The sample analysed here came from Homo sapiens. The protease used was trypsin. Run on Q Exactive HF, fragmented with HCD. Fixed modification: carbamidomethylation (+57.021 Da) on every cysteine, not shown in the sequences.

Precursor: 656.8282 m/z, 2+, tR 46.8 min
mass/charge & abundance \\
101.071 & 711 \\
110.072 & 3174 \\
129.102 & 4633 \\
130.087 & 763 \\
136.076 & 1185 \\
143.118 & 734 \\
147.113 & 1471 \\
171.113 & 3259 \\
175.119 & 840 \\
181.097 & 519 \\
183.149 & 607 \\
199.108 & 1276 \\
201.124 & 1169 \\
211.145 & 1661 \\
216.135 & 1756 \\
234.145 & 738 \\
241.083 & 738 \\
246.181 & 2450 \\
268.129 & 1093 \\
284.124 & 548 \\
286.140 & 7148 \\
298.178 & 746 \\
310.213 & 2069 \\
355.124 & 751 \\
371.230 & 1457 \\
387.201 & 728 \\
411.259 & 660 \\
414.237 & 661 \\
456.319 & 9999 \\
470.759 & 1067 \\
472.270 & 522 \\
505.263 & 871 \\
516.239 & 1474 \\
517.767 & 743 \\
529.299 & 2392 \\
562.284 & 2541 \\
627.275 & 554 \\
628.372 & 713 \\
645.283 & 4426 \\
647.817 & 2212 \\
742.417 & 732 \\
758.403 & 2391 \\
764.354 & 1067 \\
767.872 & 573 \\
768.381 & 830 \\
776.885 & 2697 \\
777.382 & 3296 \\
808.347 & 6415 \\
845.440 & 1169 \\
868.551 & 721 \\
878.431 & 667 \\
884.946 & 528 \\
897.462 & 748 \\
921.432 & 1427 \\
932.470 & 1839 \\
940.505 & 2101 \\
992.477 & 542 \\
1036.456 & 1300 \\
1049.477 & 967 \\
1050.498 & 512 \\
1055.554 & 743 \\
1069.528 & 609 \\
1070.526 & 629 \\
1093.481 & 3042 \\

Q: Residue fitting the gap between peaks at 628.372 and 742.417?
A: gap=114.045; residue=asparagine (N); residue mass=114.043

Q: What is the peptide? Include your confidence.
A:
  QEDPTNVGPEVK - 99%

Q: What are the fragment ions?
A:
147.113,y1
246.181,y2
472.270,y4
529.299,y5
628.372,y6
742.417,y7
940.505,y9
470.759,y9^2
1055.554,y10
129.102,y1-H2O
130.087,y1-NH3
241.083,b2-NH3
355.124,b3-H2O
101.071,a1
647.817,parent-H2O^2